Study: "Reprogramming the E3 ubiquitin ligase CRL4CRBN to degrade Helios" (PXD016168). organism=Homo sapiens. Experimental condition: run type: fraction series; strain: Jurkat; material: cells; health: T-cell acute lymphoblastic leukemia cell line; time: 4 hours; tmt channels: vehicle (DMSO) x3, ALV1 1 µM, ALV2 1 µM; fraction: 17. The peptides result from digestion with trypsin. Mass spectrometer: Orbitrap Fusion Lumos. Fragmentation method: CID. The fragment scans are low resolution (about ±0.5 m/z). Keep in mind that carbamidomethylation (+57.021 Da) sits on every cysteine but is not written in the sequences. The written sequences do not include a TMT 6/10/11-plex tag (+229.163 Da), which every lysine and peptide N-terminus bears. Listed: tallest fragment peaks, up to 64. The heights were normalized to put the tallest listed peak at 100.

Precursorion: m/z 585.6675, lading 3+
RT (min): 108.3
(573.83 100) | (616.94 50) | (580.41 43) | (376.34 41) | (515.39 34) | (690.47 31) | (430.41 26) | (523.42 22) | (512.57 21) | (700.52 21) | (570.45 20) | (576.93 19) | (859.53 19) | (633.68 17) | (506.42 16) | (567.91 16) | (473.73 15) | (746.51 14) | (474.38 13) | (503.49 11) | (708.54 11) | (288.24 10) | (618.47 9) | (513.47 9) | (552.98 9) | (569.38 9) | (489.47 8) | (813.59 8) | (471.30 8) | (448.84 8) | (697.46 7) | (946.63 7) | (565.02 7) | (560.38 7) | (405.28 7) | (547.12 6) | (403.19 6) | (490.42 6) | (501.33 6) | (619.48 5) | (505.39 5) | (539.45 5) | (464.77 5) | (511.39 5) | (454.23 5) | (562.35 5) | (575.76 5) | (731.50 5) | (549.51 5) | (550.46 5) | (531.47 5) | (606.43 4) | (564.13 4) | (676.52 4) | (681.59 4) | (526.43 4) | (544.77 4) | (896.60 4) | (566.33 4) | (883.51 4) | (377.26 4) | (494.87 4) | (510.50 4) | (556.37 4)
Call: AMVSQISTQGFK (confident)
Mods: only the fixed ones
Chemical formula: C72[13C]8H133N17[15N]2O22S
Calculated monoisotopic mass: 1753.9802 Da
Error: +0.2 ppm
Matched intensity: 47%
Cleavages seen: 9 of 11
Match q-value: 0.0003
Protein match: Ubinuclein-2 (UBN2, Q6ZU65)
Location: 1017-1028
Organism: Homo sapiens
Measured neutral mass: 1753.981 Da
Order taken from the database: A1-V3
Assigned peaks:
376.34  y1
377.26  y1 isotope
430.41  b6(2+)
448.84  y6(2+)
473.73  b7(2+)
503.49  a3
506.42  y2-NH3
515.39  b8-H2O(2+)
523.42  y2
531.47  b3
569.38  y8(2+)
580.41  y3
616.94  b10(2+)
618.47  b4
690.47  b11(2+) or y4-H2O
708.54  y4
746.51  b5
859.53  b6
896.60  y6
946.63  b7